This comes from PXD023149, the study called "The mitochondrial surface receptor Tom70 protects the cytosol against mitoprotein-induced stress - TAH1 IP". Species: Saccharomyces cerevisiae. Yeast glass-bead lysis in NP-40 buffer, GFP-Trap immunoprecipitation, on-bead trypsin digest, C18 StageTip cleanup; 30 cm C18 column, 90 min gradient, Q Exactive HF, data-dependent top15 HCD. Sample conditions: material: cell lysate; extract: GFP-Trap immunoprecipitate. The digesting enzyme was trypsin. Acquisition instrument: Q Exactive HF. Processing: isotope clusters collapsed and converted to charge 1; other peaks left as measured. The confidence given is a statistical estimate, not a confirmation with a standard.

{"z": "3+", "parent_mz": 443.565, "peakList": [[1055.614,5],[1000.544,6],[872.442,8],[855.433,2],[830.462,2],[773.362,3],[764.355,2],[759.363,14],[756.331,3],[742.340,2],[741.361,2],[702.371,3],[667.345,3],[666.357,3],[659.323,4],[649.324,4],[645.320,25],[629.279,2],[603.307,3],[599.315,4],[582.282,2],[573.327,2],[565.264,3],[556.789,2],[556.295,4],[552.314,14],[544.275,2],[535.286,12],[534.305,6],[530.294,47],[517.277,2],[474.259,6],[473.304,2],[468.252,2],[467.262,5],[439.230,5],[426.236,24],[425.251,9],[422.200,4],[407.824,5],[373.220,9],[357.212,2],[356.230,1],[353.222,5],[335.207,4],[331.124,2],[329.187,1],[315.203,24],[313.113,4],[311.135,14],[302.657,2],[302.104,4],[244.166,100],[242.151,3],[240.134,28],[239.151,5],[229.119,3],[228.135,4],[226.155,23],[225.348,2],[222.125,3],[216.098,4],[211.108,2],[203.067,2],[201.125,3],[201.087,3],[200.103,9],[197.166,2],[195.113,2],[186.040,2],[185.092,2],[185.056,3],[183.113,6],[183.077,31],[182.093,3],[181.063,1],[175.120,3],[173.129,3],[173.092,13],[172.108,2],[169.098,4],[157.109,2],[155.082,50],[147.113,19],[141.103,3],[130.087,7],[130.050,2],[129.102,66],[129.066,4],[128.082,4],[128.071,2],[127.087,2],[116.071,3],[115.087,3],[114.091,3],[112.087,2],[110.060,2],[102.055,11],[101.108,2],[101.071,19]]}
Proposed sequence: EAQKLNDSQAPK, very strong, 99%
Modifications: none
Intensity explained: 66%
Cleavages seen: 9 of 11
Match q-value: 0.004
Species: Staphylococcus aureus
Specificity: one end was not made by the enzyme
Annotated peaks:
147.11: y1
244.17: y2
315.20: y3
530.29: y5
645.32: y6
759.36: y7
872.44: y8
1000.54: y9
201.09: b2
129.10: y1-18
130.09: y1-17
226.16: y2-18
425.25: y4-18
426.24: y4-17
742.34: y7-17
556.30: y10-17^2
183.08: b2-18
311.14: b3-18
439.23: b4-18
552.31: b5-18
666.36: b6-18
667.35: b6-17
102.06: a1
173.09: a2
141.10: internal AP-28
169.10: internal AP
172.11: internal AQ-28
185.06: internal DS-18
200.10: internal AQ
203.07: internal DS
216.10: internal SQ
228.14: internal LN
313.11: internal DSQ-18
331.12: internal DSQ
356.23: internal KLN
101.07: immonium Q
101.11: immonium K